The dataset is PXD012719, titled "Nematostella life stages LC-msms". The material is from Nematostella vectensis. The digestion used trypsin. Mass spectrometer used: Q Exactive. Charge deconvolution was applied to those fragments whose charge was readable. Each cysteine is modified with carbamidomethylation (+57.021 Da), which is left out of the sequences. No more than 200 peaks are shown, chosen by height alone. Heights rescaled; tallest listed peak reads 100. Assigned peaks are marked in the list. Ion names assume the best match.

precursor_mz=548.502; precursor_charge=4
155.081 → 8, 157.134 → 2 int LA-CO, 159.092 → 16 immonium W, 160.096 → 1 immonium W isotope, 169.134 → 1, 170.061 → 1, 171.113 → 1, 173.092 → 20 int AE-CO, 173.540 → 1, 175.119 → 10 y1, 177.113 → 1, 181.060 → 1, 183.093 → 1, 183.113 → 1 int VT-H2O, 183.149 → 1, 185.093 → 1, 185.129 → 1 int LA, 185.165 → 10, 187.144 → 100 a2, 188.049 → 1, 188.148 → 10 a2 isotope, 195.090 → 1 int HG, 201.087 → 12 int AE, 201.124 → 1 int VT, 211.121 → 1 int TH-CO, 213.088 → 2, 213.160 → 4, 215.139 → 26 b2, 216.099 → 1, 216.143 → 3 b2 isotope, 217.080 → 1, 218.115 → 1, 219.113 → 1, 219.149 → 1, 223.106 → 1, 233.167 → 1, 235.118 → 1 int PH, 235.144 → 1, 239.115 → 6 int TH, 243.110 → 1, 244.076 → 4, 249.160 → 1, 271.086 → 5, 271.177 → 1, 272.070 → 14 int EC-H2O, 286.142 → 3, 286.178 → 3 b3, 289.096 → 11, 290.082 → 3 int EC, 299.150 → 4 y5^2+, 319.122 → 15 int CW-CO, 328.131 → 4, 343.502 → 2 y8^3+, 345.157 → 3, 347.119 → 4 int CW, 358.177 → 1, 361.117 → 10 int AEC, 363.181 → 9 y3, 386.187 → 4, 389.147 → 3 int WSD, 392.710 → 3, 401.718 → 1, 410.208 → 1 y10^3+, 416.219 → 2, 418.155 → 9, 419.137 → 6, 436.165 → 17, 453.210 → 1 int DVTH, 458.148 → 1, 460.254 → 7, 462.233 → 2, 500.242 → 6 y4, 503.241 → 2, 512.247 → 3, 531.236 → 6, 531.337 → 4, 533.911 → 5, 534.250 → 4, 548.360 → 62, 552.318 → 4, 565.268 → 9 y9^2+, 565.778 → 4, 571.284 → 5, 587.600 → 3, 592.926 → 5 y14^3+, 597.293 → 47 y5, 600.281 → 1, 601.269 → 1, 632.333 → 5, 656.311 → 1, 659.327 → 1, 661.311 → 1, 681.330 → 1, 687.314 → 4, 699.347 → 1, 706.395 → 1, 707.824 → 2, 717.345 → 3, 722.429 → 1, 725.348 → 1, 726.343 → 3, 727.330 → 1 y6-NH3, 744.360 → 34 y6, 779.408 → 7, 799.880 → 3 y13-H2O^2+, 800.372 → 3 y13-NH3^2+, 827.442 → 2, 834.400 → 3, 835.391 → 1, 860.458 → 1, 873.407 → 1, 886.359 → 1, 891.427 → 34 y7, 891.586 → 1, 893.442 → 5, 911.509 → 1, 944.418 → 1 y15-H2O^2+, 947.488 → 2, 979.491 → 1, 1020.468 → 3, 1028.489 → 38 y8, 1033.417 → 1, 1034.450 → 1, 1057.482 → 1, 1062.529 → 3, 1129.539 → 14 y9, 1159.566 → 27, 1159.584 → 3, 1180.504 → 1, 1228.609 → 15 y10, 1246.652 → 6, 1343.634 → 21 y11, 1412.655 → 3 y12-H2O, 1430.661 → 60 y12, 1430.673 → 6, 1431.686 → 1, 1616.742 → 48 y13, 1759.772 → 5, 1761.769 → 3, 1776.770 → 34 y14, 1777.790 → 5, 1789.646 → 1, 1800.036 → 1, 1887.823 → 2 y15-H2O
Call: TLAECWSDVTHFFPHGMR
Confidence: 99%
Modifications: only the fixed ones; Theoretical neutral mass: 2189.9775 Da; Intensity explained: 65%; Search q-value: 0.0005; From protein: G domain-containing protein (NEMVEDRAFT_v1g218210, A7SVQ4); Position in protein: 422-439; Organism: Nematostella vectensis; Residues the ladder does not order: T1-L2, G16-M17